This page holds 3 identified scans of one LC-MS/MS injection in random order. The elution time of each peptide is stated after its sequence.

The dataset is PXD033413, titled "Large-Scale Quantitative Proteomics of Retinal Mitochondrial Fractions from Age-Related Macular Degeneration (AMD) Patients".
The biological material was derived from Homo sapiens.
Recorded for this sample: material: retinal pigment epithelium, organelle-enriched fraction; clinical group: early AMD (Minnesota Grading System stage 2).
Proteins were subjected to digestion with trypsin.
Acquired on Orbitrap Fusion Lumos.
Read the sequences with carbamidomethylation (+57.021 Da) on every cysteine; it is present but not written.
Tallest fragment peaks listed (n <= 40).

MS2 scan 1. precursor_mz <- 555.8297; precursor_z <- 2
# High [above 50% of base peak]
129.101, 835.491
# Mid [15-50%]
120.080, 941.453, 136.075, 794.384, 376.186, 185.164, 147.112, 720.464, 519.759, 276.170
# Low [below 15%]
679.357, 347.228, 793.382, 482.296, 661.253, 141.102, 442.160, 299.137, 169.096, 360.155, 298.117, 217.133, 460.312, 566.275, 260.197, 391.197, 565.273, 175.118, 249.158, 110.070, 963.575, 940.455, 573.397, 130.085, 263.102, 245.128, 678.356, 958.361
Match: FKDFLLSLK [99%]
Peak labels: y(1) 147.112, y(2) 260.197, y(3) 347.228, y(4) 460.312, y(5) 573.397, y(6) 720.464, y(7) 835.491, y(8) 2+ 482.296, b(2) 276.170, b(3) 391.197, y(1)-H2O 129.101, y(1)-NH3 130.085, internal DFL 376.186, imm F 120.080
Further peaks fit a co-eluting peptide: APFDLFENR (2+), giving b(2) 169.096, y(1) 175.118, y(4) 565.273, y(5) 678.356, y(6) 793.382, y(7) 940.455
Eluted at 87.6 min

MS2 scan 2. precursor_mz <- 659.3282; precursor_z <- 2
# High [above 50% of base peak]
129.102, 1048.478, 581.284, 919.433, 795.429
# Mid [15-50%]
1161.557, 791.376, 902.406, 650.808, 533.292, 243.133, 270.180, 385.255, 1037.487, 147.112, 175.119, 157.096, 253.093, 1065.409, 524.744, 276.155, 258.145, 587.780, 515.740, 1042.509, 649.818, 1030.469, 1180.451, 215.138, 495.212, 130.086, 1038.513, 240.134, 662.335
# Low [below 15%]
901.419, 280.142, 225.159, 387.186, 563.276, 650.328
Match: GVLEQEEKEEK [99%]
Peak labels: y(1) 147.112, y(2) 276.155, y(4) 533.292, y(5) 662.335, y(6) 791.376, y(7) 919.433, y(8) 1048.478, y(8) 2+ 524.744, y(9) 1161.557, y(9) 2+ 581.284, b(2) 157.096, b(3) 270.180, b(9) 1042.509, y(1)-NH3 130.086, y(2)-H2O 258.145, y(3)-H2O 387.186, y(7)-H2O 901.419, y(7)-NH3 902.406, y(8)-H2O 1030.469, y(8)-H2O 2+ 515.740, a(2) 129.102, parent-H2O 2+ 650.328, internal LE-CO 215.138, internal LE 243.133
Eluted at 24.5 min

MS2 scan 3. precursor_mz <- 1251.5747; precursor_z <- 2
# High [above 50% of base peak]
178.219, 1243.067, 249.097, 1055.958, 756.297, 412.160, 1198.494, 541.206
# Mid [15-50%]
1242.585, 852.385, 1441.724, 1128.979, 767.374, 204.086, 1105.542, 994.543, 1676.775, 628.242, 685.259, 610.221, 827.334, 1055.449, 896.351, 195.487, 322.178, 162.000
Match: [Gln->pyro-Glu]-QHYESGAASFHSLSLHMQDFVK [99%]
Peak labels: y(6) 767.374, y(12) 1441.724, b(2) 249.097, b(3) 412.160, b(4) 541.206, b(5) 628.242, b(6) 685.259, b(7) 756.297, b(8) 827.334, b(11) 1198.494, b(19) 2+ 1055.449, b(20) 2+ 1128.979, b(5)-H2O 610.221, b(9)-H2O 896.351, parent-H2O 2+ 1242.585, parent-NH3 2+ 1243.067, b(19) 2+ M+1 1055.958
Eluted at 88.2 min